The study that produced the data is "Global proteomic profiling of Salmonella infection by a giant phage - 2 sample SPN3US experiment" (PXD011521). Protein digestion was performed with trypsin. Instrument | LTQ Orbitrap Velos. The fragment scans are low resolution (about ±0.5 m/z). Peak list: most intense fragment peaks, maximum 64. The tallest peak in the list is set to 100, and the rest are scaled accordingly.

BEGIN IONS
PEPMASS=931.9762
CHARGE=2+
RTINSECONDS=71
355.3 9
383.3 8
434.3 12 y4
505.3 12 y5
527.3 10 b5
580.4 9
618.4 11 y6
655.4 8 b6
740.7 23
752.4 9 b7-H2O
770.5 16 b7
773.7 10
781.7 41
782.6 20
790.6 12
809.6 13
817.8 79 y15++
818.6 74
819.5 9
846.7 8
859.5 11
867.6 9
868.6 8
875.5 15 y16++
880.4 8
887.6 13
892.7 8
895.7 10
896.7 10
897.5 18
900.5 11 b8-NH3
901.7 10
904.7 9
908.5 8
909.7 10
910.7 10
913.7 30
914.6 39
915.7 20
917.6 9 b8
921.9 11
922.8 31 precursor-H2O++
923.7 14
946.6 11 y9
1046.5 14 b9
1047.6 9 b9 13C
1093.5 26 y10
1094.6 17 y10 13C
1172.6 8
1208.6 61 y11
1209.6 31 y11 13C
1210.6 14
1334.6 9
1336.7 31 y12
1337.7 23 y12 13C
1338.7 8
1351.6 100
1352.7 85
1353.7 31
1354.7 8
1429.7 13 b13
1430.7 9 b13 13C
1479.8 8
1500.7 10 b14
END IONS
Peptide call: LDANLKDFEAQLAATDK
Conf.: 99%
PTMs: none; Formula: C81H131N21O29; Calculated monoisotopic mass: 1861.9422 Da; Precursor mass error: -2.3 ppm; Explained intensity: 39%; Cleavages seen: 11 of 16